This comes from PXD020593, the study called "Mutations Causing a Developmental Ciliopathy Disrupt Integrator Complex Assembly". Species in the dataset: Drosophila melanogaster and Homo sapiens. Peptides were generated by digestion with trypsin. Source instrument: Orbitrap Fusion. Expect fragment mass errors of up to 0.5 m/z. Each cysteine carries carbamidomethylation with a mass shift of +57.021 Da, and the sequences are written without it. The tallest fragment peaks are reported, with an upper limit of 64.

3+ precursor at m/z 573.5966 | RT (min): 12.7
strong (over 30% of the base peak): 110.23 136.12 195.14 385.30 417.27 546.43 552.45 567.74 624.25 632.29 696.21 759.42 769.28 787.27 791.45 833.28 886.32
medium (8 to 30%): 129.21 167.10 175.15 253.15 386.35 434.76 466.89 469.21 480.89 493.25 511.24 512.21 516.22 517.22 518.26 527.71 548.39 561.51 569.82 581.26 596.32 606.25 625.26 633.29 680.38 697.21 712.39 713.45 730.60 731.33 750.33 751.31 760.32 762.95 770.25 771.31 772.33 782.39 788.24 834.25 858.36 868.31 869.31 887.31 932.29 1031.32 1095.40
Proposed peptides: {"HGTGTGLYVHDMM(ox)QR": "60%", "HGTGTGLYVHDM(ox)MQR": "40%"}
The fragments leave the site open.
Source protein: Integrator complex subunit 3 (IntS3, Q7PLS8)
Protein positions: 956-970
Organism: Drosophila melanogaster
Neutral mass: 1717.768 Da
Identified fragments (best match): 136.12 = imm(Y), 417.27 = y6++, 110.23 = imm(H), 567.74 = p-H2O+++, 195.14 = b2, 833.28 = y6, 624.25 = b7, 787.27 = b8, 696.21 = y5, 385.30 = b8-H2O++, 886.32 = b9, 791.45 = y14++, 581.26 = y4, 511.24 = b6, 834.25 = y6 isotope, 569.82 = b11++, 466.89 = y7++, 434.76 = b9-H2O++, 932.29 = y7, 606.25 = b7-H2O, 175.15 = y1, 788.24 = b8 isotope, 762.95 = y13++, 887.31 = b9 isotope, 697.21 = y5 isotope, 625.26 = b7 isotope, 548.39 = y8++, 712.39 = y12++, 167.10 = a2, 1095.40 = y8, 493.25 = b6-H2O